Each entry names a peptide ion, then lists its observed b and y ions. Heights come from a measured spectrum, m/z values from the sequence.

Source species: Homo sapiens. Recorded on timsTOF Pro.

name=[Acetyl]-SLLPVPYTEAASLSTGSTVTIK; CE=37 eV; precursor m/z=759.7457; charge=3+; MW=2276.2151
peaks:
356.218   92.3 <b3>
705.414   100.0 <y7>
893.494   83.5 <y9>
1093.610   58.3 <y11>
1235.684   11.0 <y13>

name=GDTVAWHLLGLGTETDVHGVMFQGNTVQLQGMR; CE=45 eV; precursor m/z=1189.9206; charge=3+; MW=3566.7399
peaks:
732.382   49.2 <y6>
767.347   37.9 <b7>
932.498   14.4 <y8>
951.971   74.2 <b18++>
1103.563   50.8 <y10>
1163.621   53.0 <b11>
1288.123   76.5 <y24++>
1401.207   100.0 <y26++>
1562.776   54.5 <y28++>

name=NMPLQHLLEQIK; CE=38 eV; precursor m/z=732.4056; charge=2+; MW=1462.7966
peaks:
246.091   71.5 <b2>
343.143   84.6 <b3>
456.228   95.4 <b4>
517.298   84.6 <y4>
630.382   53.9 <y5>
721.345   41.5 <b6>
743.466   66.2 <y6>
834.429   65.4 <b7>
880.525   100.0 <y7>
947.513   7.7 <b8>
1008.584   31.5 <y8>
1076.556   40.8 <b9>
1121.668   29.2 <y9>
1204.614   64.6 <b10>
1218.720   35.4 <y10>
1317.698   50.8 <b11>

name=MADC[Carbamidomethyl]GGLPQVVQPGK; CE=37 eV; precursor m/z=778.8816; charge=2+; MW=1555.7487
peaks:
301.187   81.5 <y3>
318.112   78.2 <b3>
429.246   68.9 <y4>
478.142   84.0 <b4>
528.314   47.9 <y5>
535.164   58.8 <b5>
592.185   74.8 <b6>
627.382   66.4 <y6>
705.269   63.0 <b7>
852.494   95.0 <y8>
930.381   79.0 <b9>
965.578   78.2 <y9>
1022.599   97.5 <y10>
1029.449   75.6 <b10>
1079.621   62.2 <y11>
1128.518   53.8 <b11>
1239.651   42.0 <y12>
1256.576   100.0 <b12>
1354.678   97.5 <y13>

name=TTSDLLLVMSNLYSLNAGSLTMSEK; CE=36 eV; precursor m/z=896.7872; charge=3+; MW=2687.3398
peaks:
595.276   94.0 <y5>
631.330   70.0 <b6>
708.360   22.0 <y6>
744.414   99.0 <b7>
795.392   25.0 <y7>
814.403   61.0 <y15++>
843.482   43.0 <b8>
852.413   67.0 <y8>
923.450   52.0 <y9>
1037.493   100.0 <y10>
1400.673   46.0 <y13>

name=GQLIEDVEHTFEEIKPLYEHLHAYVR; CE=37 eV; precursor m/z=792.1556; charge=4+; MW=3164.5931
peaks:
508.288   52.8 <y4>
594.301   68.7 <y9++>
645.347   20.3 <y5>
699.370   93.8 <y11++>
758.431   61.3 <y6>
763.417   49.7 <y12++>
884.481   49.7 <y14++>
895.490   44.2 <y7>
949.002   100.0 <y15++>
1021.495   78.5 <b9>
1024.532   30.1 <y8>
1073.060   34.4 <y17++>
1204.592   90.2 <b20++>
1300.680   36.2 <y10>
1397.732   42.3 <y11>

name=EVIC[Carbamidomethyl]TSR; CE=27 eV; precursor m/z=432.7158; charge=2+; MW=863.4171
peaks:
262.151   44.1 <y2>
363.199   44.5 <y3>
523.229   100.0 <y4>
636.313   74.6 <y5>
735.382   86.0 <y6>

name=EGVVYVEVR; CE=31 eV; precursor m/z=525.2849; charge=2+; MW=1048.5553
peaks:
403.230   15.4 <y3>
502.298   25.3 <y4>
665.362   100.0 <y5>
764.430   12.8 <y6>
920.520   12.8 <y8>

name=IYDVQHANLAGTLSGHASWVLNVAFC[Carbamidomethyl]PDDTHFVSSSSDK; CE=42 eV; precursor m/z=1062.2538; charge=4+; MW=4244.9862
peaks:
392.182   37.1 <b3>
491.250   28.8 <b4>
547.759   47.3 <y10++>
709.336   48.9 <y7>
711.313   28.0 <y13++>
742.381   52.3 <b14++>
756.367   30.3 <b6>
791.328   47.7 <y14++>
827.405   23.5 <b7>
839.421   37.1 <b16++>
856.405   34.8 <y8>
874.939   26.9 <b17++>
993.464   26.5 <y9>
1006.936   48.9 <y18++>
1011.495   36.0 <b19++>
1054.532   27.7 <b9>
1061.029   29.2 <b20++>
1063.478   100.0 <y19++>
1113.013   44.3 <y20++>
1125.569   15.5 <b10>
1174.593   32.2 <b22++>
1285.087   30.7 <y23++>
1396.722   25.8 <b13>
1421.618   46.6 <y13>

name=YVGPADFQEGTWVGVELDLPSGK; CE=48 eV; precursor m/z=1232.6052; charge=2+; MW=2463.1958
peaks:
388.219   57.1 <y4>
501.303   77.1 <y5>
603.277   73.3 <b6>
858.457   78.1 <y8>
878.404   100.0 <b8>
957.525   58.1 <y9>
1014.547   45.7 <y10>
1064.468   8.6 <b10>
1113.615   27.6 <y11>
1351.595   58.1 <b12>
1450.664   10.5 <b13>
1457.763   75.2 <y14>

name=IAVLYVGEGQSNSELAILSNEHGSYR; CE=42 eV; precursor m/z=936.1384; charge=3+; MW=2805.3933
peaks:
284.197   32.3 <b3>
397.281   100.0 <b4>
482.236   26.4 <y4>
560.344   14.8 <b5>
619.295   53.6 <y5>
659.413   36.1 <b6>
748.337   17.1 <y6>
888.929   21.6 <y16++>
949.412   27.7 <y8>
981.469   35.8 <y18++>
1030.557   23.5 <b10>
1045.990   39.4 <y19++>
1062.496   23.5 <y9>
1074.501   30.6 <y20++>
1124.035   41.6 <y21++>
1175.580   16.1 <y10>
1205.567   23.5 <y22++>
1246.617   11.3 <y11>
1262.109   30.0 <y23++>

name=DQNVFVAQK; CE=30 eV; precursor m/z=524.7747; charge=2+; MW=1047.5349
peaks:
244.093   37.2 <b2>
275.171   20.0 <y2>
346.208   66.0 <y3>
358.136   63.7 <b3>
445.277   53.2 <y4>
457.204   7.4 <b4>
592.345   100.0 <y5>
604.273   12.0 <b5>
691.414   44.2 <y6>
703.341   2.1 <b6>
774.378   8.9 <b7>
805.457   91.2 <y7>
902.437   3.6 <b8>
933.515   10.3 <y8>

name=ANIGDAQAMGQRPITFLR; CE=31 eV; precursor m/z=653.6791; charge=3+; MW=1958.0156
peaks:
356.193   40.0 <b4>
515.811   16.3 <y8++>
536.319   62.3 <y4>
544.322   65.1 <y9++>
609.842   100.0 <y10++>
645.361   33.0 <y11++>
744.909   39.5 <y13++>
746.456   22.8 <y6>
802.422   60.0 <y14++>
830.933   26.0 <y15++>
887.475   54.0 <y16++>
892.959   35.4 <b17++>